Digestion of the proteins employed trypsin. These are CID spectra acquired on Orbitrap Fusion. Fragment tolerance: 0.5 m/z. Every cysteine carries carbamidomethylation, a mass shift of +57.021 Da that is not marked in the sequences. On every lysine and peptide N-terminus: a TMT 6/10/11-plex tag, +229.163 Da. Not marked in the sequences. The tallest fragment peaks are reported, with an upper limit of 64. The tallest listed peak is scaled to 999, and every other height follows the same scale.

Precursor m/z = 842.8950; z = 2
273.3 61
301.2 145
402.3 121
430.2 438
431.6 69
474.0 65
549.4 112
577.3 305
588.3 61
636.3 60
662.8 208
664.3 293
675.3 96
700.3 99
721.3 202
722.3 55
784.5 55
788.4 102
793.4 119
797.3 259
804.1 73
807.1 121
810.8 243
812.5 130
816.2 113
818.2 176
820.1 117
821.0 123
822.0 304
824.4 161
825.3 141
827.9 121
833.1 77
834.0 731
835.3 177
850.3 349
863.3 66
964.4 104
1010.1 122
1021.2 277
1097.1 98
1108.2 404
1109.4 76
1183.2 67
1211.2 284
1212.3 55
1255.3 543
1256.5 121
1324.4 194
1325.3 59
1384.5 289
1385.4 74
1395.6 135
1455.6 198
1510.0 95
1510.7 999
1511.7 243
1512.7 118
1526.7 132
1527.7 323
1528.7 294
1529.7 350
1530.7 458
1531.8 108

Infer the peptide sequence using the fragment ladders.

Precursor m/z 842.8950, charge 2+, neutral mass 1683.775 Da.

y ladder (C-terminus first), start = water + proton (19.018):
y 588.3: +569.3 = unidentified residues
y 675.3: +87.0 = S
y 835.3: +160.0 = C(+57.02)
y 964.4: +129.1 = E
y 1021.2: +56.8 = G
y 1108.2: +87.0 = S
y 1255.3: +147.1 = F
y 1384.5: +129.2 = E
Interval from the last y ion to the full peptide (MH+): 300.3 = A with the terminal +229.16

The b ions, taken from the N-terminus, build up from a proton (1.007):
b1 301.2: +300.2 = A with the terminal +229.16
b2 430.2: +129.0 = E
b3 577.3: +147.1 = F
b4 664.3: +87.0 = S
b5 721.3: +57.0 = G
b6 850.3: +129.0 = E
b7 1010.1: +159.8 = C(+57.02)
b9 1211.2: +201.1 = a gap that fits N + S (order open)
b10 1324.4: +113.2 = L/I
b11 1395.6: +71.2 = A
b12 1510.7: +115.1 = D
Going from the last b ion to the whole peptide (MH+ minus water): 156.1 = R

Joining the ladders at b 1211.2 and y 588.3: 113.7 = N

Sequence matched: AEFSGECSNLADR (theoretical mass 1683.773 Da). The masses do not tell L from I, so that choice is not read from the ladders.

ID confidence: 0.99
Matched peaks:
m/z 1510.7: b12
m/z 834.0: p-H2O²⁺
m/z 1255.3: y11
m/z 430.2: b2
m/z 1108.2: y10
m/z 850.3: b6
m/z 577.3: b3
m/z 664.3: b4
m/z 1384.5: y12
m/z 1211.2: b9
m/z 1021.2: y9
m/z 1511.7: b12 isotope
m/z 721.3: b5
m/z 1324.4: b10
m/z 835.3: y7
m/z 301.2: b1
m/z 1395.6: b11
m/z 1010.1: b7
m/z 1256.5: y11 isotope
m/z 402.3: a2
m/z 549.4: a3
m/z 964.4: y8
m/z 675.3: y6
m/z 1385.4: y12 isotope
m/z 273.3: a1
m/z 588.3: y5
m/z 636.3: a4
m/z 1325.3: b10 isotope
m/z 1212.3: b9 isotope
m/z 722.3: b5 isotope